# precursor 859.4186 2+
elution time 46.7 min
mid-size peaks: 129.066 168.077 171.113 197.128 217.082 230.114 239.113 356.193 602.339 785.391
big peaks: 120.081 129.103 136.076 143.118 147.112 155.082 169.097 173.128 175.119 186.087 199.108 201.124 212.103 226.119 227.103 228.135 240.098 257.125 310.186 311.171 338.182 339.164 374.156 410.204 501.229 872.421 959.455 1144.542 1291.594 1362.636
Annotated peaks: y1 175.119, y2 338.182, y6 785.391, y7 872.421, y8 959.455, y10 1144.542, y11 1291.594, y12 1362.636, b2 186.087, b3 257.125, b4 356.193, b2-H2O 168.077, b3-H2O 239.113, b3-NH3 240.098, b4-NH3 339.164, b5-NH3 410.204, internal-GA 129.066, internal-AV-CO 143.118, internal-AV 171.113, internal-QV 228.135, Imm-F 120.081, Imm-Y 136.076
Peptide call: QGAVAFGQSSGYQVYR - 0.99
Modified residues: none | Precursor mass error: +0.4 ppm | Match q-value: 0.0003

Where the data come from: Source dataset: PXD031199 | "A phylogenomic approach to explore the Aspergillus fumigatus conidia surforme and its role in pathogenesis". Sample details: material: conidial surface peptides (trypsin shaving); medium: potato dextrose agar. Digestion: trypsin. Spectrometer: Q Exactive HF.